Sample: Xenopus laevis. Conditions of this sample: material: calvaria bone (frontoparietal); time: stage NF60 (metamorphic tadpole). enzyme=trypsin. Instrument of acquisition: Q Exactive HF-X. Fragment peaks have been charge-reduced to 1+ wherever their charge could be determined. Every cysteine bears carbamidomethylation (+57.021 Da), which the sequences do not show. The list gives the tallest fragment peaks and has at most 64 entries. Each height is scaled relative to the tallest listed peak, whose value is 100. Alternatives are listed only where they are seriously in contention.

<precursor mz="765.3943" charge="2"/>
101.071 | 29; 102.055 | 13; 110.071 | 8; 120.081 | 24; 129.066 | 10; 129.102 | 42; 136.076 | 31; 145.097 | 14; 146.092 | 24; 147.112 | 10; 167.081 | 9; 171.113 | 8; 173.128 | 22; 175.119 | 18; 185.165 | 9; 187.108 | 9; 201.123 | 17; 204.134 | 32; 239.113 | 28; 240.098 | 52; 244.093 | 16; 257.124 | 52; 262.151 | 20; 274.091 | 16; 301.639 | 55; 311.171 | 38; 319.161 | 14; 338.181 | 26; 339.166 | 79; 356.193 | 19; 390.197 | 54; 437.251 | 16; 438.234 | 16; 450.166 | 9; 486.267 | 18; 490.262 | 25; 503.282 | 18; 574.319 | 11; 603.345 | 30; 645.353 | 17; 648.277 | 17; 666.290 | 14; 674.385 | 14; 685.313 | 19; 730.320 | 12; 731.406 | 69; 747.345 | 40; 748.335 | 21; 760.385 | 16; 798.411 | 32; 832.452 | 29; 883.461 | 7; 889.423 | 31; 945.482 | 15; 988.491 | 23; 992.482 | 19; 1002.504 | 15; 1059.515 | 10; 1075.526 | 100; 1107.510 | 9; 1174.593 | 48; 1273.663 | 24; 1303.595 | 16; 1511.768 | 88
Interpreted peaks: 1075.526 [y11] | 339.166 [b3-17] | 390.197 [y4] | 240.098 [b2-17] | 257.124 [b2] | 1174.593 [y12] | 129.102 [y1-18] | 204.134 [y2] | 889.423 [y9] | 101.071 [a1] | 239.113 [b2-18] | 338.181 [b3-18] | 1273.663 [y13] | 988.491 [y10] | 356.193 [b3] | 503.282 [y5] | 645.353 [y7] | 760.385 [y8] | 244.093 [int(ADG)] | 437.251 [b4-18] | 438.234 [b4-17] | 319.161 [y3] | 102.055 [Imm-E] | 574.319 [y6] | 147.112 [y1] | 187.108 [y2-17]
Interpretation: QQVVSVEDAALADGK
Confidence: secure
Also possible: n/a
Modifications: none; Theoretical neutral mass: 1528.7733 Da; Intensity explained: 48%; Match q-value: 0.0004